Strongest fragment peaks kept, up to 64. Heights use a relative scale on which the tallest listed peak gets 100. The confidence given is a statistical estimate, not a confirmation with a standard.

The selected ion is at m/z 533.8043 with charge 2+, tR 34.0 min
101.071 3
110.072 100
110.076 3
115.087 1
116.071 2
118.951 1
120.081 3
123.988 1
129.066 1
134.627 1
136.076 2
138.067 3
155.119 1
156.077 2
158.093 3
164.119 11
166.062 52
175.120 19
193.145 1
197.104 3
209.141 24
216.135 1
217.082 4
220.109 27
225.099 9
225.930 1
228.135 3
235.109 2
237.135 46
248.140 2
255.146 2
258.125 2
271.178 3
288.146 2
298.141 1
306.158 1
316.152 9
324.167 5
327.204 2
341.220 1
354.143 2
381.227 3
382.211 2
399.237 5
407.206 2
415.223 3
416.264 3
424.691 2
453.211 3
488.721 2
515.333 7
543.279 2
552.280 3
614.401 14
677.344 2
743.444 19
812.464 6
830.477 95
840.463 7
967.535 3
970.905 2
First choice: VHSEVVQIR (confidence 99%)
Modifications: none; Formula: C46H79N15O14; Calculated mass: 1065.5931 Da; Mass error: +0.9 ppm; Intensity explained: 73%; Cleavages seen: 7 of 8; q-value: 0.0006; From protein: Ankycorbin (RAI14, Q9P0K7); Order not shown by the fragments: Q7-I8
Annotation: 175.120 (y1); 416.264 (y3); 515.333 (y4); 614.401 (y5); 743.444 (y6); 830.477 (y7); 967.535 (y8); 237.135 (b2); 324.167 (b3); 453.211 (b4); 552.280 (b5); 158.093 (y1-NH3); 271.178 (y2-NH3); 399.237 (y3-NH3); 812.464 (y7-H2O); 306.158 (b3-H2O); 209.141 (a2); 197.104 (int HS-CO); 217.082 (int SE); 225.099 (int HS); 228.135 (int VQ); 298.141 (int SEV-H2O); 316.152 (int SEV); 327.204 (int VVQ); 341.220 (int VQI); 354.143 (int HSE); 415.223 (int SEVV); 101.071 (Q immonium); 110.072 (H immonium)

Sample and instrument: The sample under study is from Homo sapiens. Experimental condition: strain: Ishikawa; material: cells; treatment: anti-HA immunoprecipitation. Digestion protease: trypsin. Instrument used: LTQ Orbitrap Elite. Fragmentation used: HCD.